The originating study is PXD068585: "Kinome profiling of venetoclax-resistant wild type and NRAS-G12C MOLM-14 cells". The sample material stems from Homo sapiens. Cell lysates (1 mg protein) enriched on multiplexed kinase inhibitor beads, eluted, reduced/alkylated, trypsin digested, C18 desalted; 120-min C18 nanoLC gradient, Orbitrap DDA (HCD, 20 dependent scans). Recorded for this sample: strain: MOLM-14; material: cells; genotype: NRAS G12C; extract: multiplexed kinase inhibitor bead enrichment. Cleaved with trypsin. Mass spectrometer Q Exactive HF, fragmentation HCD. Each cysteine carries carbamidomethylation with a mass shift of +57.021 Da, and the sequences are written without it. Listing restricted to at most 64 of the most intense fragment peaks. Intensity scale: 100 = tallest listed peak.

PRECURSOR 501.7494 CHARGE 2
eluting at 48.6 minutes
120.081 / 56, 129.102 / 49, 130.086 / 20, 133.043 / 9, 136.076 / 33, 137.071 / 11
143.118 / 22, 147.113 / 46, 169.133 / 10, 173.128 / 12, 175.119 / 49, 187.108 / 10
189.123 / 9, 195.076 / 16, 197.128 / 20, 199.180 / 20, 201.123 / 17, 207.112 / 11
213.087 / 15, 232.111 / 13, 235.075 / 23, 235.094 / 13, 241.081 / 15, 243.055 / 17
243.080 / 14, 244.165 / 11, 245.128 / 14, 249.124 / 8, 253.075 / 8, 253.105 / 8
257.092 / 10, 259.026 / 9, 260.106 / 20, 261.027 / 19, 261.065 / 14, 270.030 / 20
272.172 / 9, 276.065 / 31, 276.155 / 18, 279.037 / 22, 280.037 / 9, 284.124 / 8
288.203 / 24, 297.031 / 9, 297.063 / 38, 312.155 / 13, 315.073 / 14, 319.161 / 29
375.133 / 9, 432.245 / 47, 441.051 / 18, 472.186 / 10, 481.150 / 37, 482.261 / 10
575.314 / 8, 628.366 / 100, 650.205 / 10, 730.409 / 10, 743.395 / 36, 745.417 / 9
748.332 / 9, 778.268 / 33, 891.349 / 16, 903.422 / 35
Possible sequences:
1) VCDPVLGDK: very high
Bond coverage: 7 of 8
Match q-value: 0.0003
Neutral mass: 1001.484 Da
Peptide ends: one end was not made by the enzyme
Ion assignments:
y1-H2O	129.10
y1-NH3	130.09
Imm-C(cam)	133.04
y1	147.11
a2	232.11
b2	260.11
internal DPV	312.16
y3	319.16
b3	375.13
y4	432.25
b4	472.19
internal PVLGD	482.26
y6	628.37
y7	743.40
y8	903.42